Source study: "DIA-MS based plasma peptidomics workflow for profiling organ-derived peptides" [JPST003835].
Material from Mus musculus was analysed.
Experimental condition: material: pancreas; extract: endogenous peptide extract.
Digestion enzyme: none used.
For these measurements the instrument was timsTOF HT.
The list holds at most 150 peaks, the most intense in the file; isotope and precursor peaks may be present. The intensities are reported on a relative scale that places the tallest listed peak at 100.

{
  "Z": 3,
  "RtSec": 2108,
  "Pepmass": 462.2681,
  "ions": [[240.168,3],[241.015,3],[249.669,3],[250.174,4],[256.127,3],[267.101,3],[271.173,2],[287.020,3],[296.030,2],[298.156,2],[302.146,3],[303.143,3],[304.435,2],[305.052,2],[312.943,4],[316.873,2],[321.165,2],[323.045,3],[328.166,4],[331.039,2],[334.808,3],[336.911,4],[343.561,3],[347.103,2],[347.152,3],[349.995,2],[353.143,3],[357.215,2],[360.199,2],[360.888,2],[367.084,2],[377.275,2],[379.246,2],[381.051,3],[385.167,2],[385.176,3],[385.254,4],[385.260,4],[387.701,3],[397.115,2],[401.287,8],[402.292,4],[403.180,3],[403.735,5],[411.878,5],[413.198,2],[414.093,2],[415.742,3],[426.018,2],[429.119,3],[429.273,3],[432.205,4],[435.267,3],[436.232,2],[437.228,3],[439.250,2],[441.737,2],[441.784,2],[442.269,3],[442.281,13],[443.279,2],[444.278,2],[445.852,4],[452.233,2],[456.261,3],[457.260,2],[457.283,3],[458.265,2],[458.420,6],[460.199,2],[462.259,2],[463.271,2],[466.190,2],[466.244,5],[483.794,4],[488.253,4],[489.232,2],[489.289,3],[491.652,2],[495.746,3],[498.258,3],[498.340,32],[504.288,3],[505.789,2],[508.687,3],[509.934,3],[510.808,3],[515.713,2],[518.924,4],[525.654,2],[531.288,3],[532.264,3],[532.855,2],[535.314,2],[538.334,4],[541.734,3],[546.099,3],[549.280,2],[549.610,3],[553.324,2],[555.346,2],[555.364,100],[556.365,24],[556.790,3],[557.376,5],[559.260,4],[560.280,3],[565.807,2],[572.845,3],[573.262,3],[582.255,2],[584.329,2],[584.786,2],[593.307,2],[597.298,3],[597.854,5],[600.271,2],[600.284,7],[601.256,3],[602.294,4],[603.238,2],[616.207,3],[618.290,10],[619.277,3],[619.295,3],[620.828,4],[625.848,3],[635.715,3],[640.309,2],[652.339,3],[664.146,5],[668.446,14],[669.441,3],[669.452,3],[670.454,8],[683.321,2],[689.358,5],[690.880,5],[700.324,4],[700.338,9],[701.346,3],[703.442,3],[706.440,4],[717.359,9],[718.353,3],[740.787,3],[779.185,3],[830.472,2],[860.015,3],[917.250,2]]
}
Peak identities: 555.36 y5, 498.34 y4, 556.37 y5 iso1, 668.45 y6, 618.29 b5, 717.36 b6, 401.29 y3, 600.28 b5-H2O, 689.36 a6, 402.29 y3 iso1, 700.32 b6-NH3, 538.33 y5-NH3, 601.26 b5-NH3, 669.45 y6 iso1, 403.18 internal TDSV, 619.30 b5 iso1, 456.26 p-H2O+++, 271.17 y2-NH3, 357.22 internal SVIG, 298.16 b2-NH3
Candidates:
  WKTDSVIGPIRL [90%]
Matched intensity: 38%
Bonds covered: 5 of 11
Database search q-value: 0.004
Taxon: Mus musculus
Precursor neutral mass: 1383.782 Da
Order taken from the database: W1-S5, I10-L12